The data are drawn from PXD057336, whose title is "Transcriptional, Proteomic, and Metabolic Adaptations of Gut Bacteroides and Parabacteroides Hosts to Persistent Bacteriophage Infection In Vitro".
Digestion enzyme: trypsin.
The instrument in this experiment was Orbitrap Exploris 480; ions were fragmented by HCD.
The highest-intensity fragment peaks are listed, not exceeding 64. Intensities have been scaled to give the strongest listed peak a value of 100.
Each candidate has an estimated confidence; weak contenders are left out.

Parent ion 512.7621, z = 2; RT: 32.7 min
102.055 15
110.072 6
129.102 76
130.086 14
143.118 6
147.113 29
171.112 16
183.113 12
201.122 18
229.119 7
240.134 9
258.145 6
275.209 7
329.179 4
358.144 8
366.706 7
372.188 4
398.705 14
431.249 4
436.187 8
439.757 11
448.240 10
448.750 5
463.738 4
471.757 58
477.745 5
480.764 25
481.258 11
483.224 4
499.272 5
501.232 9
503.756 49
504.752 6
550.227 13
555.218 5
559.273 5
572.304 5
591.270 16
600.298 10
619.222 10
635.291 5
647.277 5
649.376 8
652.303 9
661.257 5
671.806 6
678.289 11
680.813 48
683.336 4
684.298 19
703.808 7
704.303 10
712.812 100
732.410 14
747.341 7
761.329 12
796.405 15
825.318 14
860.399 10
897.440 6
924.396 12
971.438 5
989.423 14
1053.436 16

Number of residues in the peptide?
8 residues.

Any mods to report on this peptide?
Yes, this peptide carries oxidation on M3 and oxidation on M5.

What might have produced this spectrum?
EVM[Oxidation]NM[Oxidation]LKK
Confidence in the match: 0.99

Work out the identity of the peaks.
147.11 -> y(1) | 275.21 -> y(2) | 649.38 -> y(5) | 796.41 -> y(6) | 398.71 -> y(6)++ | 448.24 -> y(7)++ | 229.12 -> b(2) | 129.10 -> y(1)-H2O | 130.09 -> y(1)-NH3 | 732.41 -> y(6)-CH4SO | 366.71 -> y(6)-CH4SO++ | 358.14 -> b(3)-H2O | 619.22 -> b(5)-H2O | 860.40 -> b(7)-H2O | 102.06 -> a(1) | 201.12 -> a(2) | 480.76 -> parent-CH4SO++ | 503.76 -> parent-H2O++
Looks chimeric with: LGGEKEVM[Oxidation]QNC[Carbamidomethyl]EK (3+), giving 171.11 -> b(2) | 436.19 -> y(3) | 550.23 -> y(4) | 678.29 -> y(5) | 825.32 -> y(6) | 924.40 -> y(7) | 1053.44 -> y(8)